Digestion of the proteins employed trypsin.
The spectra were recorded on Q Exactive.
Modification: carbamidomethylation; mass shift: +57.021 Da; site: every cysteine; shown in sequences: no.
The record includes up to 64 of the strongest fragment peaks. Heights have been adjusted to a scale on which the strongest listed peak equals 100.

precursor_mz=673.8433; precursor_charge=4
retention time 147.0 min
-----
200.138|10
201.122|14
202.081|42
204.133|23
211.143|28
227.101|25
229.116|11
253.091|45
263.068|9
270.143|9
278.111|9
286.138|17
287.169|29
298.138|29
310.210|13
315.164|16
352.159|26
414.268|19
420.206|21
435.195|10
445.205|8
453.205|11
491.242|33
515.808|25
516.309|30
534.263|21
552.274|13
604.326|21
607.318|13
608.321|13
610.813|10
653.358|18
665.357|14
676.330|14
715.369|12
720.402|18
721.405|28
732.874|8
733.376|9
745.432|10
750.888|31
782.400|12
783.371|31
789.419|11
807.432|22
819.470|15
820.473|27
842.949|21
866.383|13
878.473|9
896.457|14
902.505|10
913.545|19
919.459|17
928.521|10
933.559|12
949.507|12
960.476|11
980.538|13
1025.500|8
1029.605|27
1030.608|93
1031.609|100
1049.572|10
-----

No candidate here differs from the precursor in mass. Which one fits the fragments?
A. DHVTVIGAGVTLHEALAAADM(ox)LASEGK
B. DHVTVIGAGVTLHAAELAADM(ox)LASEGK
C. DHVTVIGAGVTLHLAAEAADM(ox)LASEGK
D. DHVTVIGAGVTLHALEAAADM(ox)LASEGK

A
Ion matches (b and y): 16 for A, 13 for B, 13 for C and 14 for D.

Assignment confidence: confident, 99%
Peaks accounted for:
| m/z | ion |
|---|---|
| 204.133 | y2 |
| 253.091 | b2 |
| 315.164 | y3-H2O |
| 352.159 | b3 |
| 420.206 | y4 |
| 435.195 | b4-H2O |
| 453.205 | b4 |
| 491.242 | y5 |
| 534.263 | b5-H2O |
| 552.274 | b5 |
| 604.326 | y6 |
| 665.357 | b6 |
| 715.369 | b14++ |
| 750.888 | b15++ |
| 807.432 | b16++ |
| 842.949 | b17++ |
| 866.383 | y8 |
| 878.473 | b18++ |
| 949.507 | b10 |